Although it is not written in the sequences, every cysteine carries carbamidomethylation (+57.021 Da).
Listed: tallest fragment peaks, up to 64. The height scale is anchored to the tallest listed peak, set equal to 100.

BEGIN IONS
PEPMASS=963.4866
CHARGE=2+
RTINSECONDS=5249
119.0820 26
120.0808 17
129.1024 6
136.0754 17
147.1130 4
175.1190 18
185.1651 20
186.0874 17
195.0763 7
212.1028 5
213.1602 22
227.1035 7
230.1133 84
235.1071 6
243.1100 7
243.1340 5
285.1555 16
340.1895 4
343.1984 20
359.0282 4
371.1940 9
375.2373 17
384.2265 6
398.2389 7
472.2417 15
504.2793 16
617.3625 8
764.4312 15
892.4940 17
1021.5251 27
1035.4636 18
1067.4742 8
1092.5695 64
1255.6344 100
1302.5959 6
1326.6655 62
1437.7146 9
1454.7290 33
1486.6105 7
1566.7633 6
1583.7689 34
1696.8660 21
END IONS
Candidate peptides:
1) TQLEQAYAEQFLETVR (very strong)
Formula: C85H132N22O29
Calculated monoisotopic mass: 1924.9531 Da
Bond coverage: 13 of 15
Stretches of unproven order: T1-Q2, T14-V15
Fragment matches: y10 at 1255.6344; b2 at 230.1133; y9 at 1092.5695; y11 at 1326.6655; y13 at 1583.7689; y12 at 1454.7290; y8 at 1021.5251; y14 at 1696.8660; b3 at 343.1984; y1 at 175.1190; imm Y at 136.0754; imm F at 120.0808; y3 at 375.2373; y7 at 892.4940; y4 at 504.2793; y6 at 764.4312; b4 at 472.2417; internal-QLE at 371.1940; y12-NH3 at 1437.7146; y5 at 617.3625; y13-NH3 at 1566.7633; internal-AY at 235.1071; internal-LE at 243.1340; b2-H2O at 212.1028

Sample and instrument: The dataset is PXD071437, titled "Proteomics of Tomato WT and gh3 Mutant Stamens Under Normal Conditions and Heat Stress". Taxonomy: Solanum lycopersicum. Experimental condition: strain: Micro-Tom; material: stamens from 10 mm floral buds. Digestion protease: trypsin. Spectra were acquired on Q Exactive.